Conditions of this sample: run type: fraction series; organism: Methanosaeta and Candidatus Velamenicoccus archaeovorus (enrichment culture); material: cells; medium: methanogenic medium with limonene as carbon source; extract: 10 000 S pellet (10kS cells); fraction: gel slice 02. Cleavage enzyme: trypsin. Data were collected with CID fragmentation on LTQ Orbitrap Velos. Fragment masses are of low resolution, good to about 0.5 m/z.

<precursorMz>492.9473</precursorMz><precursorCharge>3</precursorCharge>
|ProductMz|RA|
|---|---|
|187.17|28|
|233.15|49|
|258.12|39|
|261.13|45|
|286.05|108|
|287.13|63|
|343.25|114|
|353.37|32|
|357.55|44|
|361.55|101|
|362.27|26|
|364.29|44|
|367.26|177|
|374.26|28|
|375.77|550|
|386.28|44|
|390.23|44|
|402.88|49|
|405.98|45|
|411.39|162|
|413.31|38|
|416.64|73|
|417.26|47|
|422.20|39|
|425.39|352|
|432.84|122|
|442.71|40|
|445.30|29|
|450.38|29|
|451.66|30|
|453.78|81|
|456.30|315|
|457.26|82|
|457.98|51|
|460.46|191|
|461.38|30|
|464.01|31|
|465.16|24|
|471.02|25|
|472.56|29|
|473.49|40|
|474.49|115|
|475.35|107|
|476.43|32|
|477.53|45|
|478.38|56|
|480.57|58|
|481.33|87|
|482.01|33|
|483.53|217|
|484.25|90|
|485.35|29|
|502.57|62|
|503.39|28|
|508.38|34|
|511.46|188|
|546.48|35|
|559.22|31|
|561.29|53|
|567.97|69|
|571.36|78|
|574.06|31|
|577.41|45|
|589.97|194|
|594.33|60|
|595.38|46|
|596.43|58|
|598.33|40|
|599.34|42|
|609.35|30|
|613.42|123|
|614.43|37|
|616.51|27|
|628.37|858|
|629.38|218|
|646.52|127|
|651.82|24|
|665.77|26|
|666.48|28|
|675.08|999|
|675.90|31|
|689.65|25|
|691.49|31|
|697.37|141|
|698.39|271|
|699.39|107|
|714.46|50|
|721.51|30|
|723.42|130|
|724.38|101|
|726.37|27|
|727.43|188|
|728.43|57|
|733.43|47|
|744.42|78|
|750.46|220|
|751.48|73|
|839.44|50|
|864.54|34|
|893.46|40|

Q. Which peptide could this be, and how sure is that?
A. KGISVQHVGDLPAR 0.99

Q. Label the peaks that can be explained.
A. 343.25: y3 | 375.77: b7 2+ | 386.28: b4 | 411.39: b12 3+ | 425.39: b8 2+ | 432.84: y8 2+ | 453.78: b9 2+ | 456.30: y4 | 457.26: y4 13C | 511.46: b10 2+ | 571.36: y5 | 589.97: y11 2+ | 613.42: b6 | 614.43: b6 13C | 628.37: y6 | 629.38: y6 13C | 646.52: y12 2+ | 675.08: y13 2+ | 727.43: y7 | 728.43: y7 13C | 750.46: b7 | 751.48: b7 13C | 864.54: y8

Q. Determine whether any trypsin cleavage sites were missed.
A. Missed cleavages: 1; C-terminal to K1.

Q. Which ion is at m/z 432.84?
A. That's y8 2+ at m/z 432.84, in other words the last 8 residues (HVGDLPAR), charge 2+.